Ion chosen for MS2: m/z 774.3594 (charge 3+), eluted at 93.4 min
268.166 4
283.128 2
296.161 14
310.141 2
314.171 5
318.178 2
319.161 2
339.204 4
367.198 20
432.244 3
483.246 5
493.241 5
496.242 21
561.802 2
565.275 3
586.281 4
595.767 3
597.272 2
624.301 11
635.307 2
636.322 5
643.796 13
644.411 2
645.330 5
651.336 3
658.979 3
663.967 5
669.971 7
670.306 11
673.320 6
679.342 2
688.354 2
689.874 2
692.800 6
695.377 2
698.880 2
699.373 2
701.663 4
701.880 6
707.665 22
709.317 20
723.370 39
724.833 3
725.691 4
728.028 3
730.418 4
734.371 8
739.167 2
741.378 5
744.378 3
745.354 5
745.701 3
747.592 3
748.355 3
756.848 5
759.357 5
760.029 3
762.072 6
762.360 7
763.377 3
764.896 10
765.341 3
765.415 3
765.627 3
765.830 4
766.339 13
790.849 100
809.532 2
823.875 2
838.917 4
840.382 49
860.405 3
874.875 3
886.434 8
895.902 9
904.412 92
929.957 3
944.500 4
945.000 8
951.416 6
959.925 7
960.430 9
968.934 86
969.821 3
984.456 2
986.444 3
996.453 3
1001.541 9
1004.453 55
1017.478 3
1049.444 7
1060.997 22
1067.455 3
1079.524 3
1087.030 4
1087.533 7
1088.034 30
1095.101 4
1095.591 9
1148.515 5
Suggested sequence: EALAEQVYMDWYEKFQDR (prob. 99%)
Precursor error: +4.0 ppm; Protein's organism: Mus musculus; Precursor neutral mass: 2320.056 Da; Specificity: one end was not made by the enzyme; Residues whose order the peaks leave open: E1-A2, Y12-K14, F15-R18
Ion assignments: 565.275 y4, 493.241 y7^2+, 586.281 y8^2+, 643.796 y9^2+, 709.317 y10^2+, 790.849 y11^2+, 840.382 y12^2+, 904.412 y13^2+, 968.934 y14^2+, 1004.453 y15^2+, 669.971 y15^3+, 1060.997 y16^2+, 707.665 y16^3+, 314.171 b3, 741.378 b7, 895.902 y13-17^2+, 959.925 y14-18^2+, 296.161 b3-18, 367.198 b4-18, 496.242 b5-18, 624.301 b6-18, 723.370 b7-18, 886.434 b8-18, 1017.478 b9-18, 670.306 y15^3+ isotope, 960.430 y14-18^2+ isotope

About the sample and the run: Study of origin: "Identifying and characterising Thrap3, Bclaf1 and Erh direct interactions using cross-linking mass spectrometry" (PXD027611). Sample organism: Mus musculus. Recorded for this sample: strain: mouse embryonic stem cells; material: nuclear extract; treatment: DSSO cross-linking; extract: anti-ARID1A immunoprecipitation, high-pH reversed-phase fractionated. Digestion protease: trypsin. Acquisition details: instrument Orbitrap Fusion Lumos, fragmentation CID.